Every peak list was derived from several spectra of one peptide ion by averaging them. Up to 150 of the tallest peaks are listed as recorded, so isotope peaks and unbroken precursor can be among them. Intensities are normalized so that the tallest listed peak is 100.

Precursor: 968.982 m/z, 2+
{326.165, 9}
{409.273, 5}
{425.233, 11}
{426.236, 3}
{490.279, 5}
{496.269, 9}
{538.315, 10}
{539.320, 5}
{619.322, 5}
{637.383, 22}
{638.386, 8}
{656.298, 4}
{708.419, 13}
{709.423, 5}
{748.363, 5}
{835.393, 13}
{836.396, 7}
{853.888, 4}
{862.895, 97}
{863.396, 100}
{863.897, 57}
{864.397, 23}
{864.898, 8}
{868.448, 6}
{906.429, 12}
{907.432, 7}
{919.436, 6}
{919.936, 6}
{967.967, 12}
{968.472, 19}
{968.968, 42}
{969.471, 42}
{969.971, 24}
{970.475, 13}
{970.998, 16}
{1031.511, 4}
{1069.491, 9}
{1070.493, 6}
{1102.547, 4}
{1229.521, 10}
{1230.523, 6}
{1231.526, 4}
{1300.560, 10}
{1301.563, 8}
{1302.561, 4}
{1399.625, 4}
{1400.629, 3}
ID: VLPVEVAC[Carbamidomethyl]YASEEEITK [99%]
Modifications: carbamidomethylation on C8
Theoretical neutral mass: 1935.9499 Da
Explained intensity: 92%
Cleavages seen: 12 of 16
Annotation: internal PVE = 326.165 | b4+ = 409.273 | internal PVEV = 425.233 | internal PVEV iso1 = 426.236 | y4+ = 490.279 | internal PVEVA = 496.269 | b5+ = 538.315 | b5+ iso1 = 539.320 | y5+ = 619.322 | b6+ = 637.383 | b6+ iso1 = 638.386 | internal PVEVAC[Carbamidomethyl] = 656.298 | b7+ = 708.419 | b7+ iso1 = 709.423 | y6+ = 748.363 | y7+ = 835.393 | y7+ iso1 = 836.396 | y15-H2O++ = 853.888 | y15++ = 862.895 | y15++ iso1 = 863.396 | y15++ iso2 = 863.897 | y15++ iso3 = 864.397 | b8+ = 868.448 | y8+ = 906.429 | y8+ iso1 = 907.432 | y16++ = 919.436 | y16++ iso1 = 919.936 | precursor++ = 968.968 | precursor++ iso1 = 969.471 | precursor++ iso2 = 969.971 | precursor++ iso3 = 970.475 | b9+ = 1031.511 | y9+ = 1069.491 | y9+ iso1 = 1070.493 | b10+ = 1102.547 | y10+ = 1229.521 | y10+ iso1 = 1230.523 | y10+ iso2 = 1231.526 | y11+ = 1300.560 | y11+ iso1 = 1301.563 | y11+ iso2 = 1302.561 | y12+ = 1399.625 | y12+ iso1 = 1400.629

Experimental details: Source species: Zea mays. Fragmentation = CID.